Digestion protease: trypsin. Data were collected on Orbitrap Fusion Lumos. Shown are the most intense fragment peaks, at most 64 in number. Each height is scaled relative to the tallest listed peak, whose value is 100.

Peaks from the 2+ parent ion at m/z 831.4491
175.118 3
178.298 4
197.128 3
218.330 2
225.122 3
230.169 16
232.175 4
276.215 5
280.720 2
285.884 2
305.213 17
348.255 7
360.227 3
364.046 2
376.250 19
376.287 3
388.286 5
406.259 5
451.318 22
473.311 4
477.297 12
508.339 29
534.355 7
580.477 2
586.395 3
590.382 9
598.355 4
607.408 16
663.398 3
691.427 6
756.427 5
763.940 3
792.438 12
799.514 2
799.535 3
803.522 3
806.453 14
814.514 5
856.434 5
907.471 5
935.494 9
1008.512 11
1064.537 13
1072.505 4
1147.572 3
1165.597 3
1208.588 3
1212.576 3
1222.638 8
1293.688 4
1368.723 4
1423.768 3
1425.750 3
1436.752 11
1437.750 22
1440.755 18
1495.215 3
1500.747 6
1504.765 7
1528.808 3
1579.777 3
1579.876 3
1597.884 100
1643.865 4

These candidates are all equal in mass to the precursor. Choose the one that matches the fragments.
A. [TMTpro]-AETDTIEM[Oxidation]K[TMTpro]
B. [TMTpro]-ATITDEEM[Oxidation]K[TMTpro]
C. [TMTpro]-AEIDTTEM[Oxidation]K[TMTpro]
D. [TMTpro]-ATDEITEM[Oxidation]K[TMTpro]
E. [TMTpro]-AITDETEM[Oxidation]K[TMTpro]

The peptide is [TMTpro]-ATITDEEM[Oxidation]K[TMTpro] (B). Per candidate, the matched b and y ions number 5 for A, 11 for B, 5 for C, 6 for D and 7 for E.

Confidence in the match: confident, 99%
Peak assignments: y1+ at 451.32; y2+ at 598.36; y4+ at 856.43; y6+ at 1072.51; b1+ at 376.25; b2+ at 477.30; b3+ at 590.38; b4+ at 691.43; b5+ at 806.45; b6+ at 935.49; b7+ at 1064.54; y2-CH4SO+ at 534.36; y3-CH4SO+ at 663.40; y4-CH4SO+ at 792.44; y5-CH4SO+ at 907.47; y6-CH4SO+ at 1008.51; y8-CH4SO+ at 1222.64; b8-CH4SO+ at 1147.57; a1+ at 348.26; intact tag at 305.21